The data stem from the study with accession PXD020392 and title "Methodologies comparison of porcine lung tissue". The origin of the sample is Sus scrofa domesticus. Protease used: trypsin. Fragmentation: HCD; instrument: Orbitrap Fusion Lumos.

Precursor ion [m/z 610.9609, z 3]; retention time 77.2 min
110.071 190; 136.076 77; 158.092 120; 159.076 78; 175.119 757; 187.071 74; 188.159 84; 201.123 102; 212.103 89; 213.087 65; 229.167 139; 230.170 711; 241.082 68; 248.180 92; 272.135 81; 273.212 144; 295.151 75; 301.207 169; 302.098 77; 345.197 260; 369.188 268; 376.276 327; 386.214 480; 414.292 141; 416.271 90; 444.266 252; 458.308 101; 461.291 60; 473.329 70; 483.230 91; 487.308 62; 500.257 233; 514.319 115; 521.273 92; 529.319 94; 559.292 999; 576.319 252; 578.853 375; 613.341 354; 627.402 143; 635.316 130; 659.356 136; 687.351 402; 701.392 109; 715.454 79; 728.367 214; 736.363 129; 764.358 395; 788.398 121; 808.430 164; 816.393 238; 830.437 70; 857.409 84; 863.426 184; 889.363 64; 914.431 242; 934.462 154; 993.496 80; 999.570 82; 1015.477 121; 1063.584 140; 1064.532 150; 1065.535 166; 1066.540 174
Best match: [TMT6plex]-DVDQETGEDLNPNR
Reliability: high, 99%
Chemical formula: C71[13C]4H120N21[15N]O31; Theoretical neutral mass: 1829.8594 Da; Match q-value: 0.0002; Protein: ATP-dependent RNA helicase DHX8 (DHX8, A0A0B8RVY2); Observed mass: 1829.861 Da; Stretches of unproven order: P12-N13
Fragment assignments:
110.071 190 = n/a; 136.076 77 = n/a; 158.092 120 = y1-NH3; 159.076 78 = int. TG; 175.119 757 = y1; 187.071 74 = int. GE; 188.159 84 = n/a; 201.123 102 = n/a; 212.103 89 = int. NP; 213.087 65 = n/a; 229.167 139 = n/a; 230.170 711 = whole tag; 241.082 68 = n/a; 248.180 92 = n/a; 272.135 81 = y2-NH3; 273.212 144 = n/a; 295.151 75 = n/a; 301.207 169 = n/a; 302.098 77 = int. GED; 345.197 260 = b1; 369.188 268 = y3-NH3; 376.276 327 = n/a; 386.214 480 = y3; 414.292 141 = n/a; 416.271 90 = a2; 444.266 252 = b2; 458.308 101 = n/a; 461.291 60 = n/a; 473.329 70 = n/a; 483.230 91 = y4-NH3; 487.308 62 = n/a; 500.257 233 = y4; 514.319 115 = n/a; 521.273 92 = n/a; 529.319 94 = n/a; 559.292 999 = b3; 576.319 252 = n/a; 578.853 375 = n/a; 613.341 354 = y5; 627.402 143 = n/a; 635.316 130 = n/a; 659.356 136 = a4; 687.351 402 = b4; 701.392 109 = n/a; 715.454 79 = n/a; 728.367 214 = y6; 736.363 129 = n/a; 764.358 395 = n/a; 788.398 121 = a5; 808.430 164 = n/a; 816.393 238 = b5; 830.437 70 = n/a; 857.409 84 = y7; 863.426 184 = n/a; 889.363 64 = n/a; 914.431 242 = y8; 934.462 154 = n/a; 993.496 80 = n/a; 999.570 82 = n/a; 1015.477 121 = y9; 1063.584 140 = n/a; 1064.532 150 = n/a; 1065.535 166 = n/a; 1066.540 174 = n/a